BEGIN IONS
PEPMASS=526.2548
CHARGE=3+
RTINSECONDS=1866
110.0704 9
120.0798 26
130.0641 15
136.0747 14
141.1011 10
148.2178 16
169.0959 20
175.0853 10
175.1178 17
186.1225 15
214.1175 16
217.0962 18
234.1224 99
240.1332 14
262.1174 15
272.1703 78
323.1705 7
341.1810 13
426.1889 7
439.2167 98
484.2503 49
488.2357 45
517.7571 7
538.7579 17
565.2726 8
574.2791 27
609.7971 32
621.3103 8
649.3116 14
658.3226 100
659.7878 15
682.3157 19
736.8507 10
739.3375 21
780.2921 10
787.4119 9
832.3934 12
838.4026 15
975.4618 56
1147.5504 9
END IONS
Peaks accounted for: 110.0704 Imm-H | 120.0798 Imm-F | 141.1011 internal PA-CO | 169.0959 internal PA | 175.1178 y1 | 234.1224 a2 | 240.1332 internal PAA | 262.1174 b2 | 341.1810 internal PAAT | 439.2167 y12+++ | 484.2503 y4 | 488.2357 y8++ | 538.7579 y9++ | 565.2726 y10-H2O++ | 574.2791 y10++ | 609.7971 y11++ | 621.3103 y5 | 649.3116 y12-H2O++ | 658.3226 y12++ | 682.3157 b7-NH3 | 975.4618 y8 | 1147.5504 y10
Proposed peptide: NFPAATPEQHPPDR - 99%
Chemical formula: C69H101N21O22
Calculated monoisotopic mass: 1575.7430 Da
Intensity explained: 70%
Bond coverage: 8 of 13
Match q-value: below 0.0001
Specificity: one end was not made by the enzyme

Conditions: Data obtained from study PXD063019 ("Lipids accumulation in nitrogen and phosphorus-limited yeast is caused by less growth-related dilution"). Species listed for the study: Yarrowia lipolytica and Rhodotorula toruloides. The sample: strain: IFO0880; material: cells; method: label-free data-dependent acquisition, Orbitrap Fusion Lumos. Digestion was done with trypsin. Ions fragmented via HCD.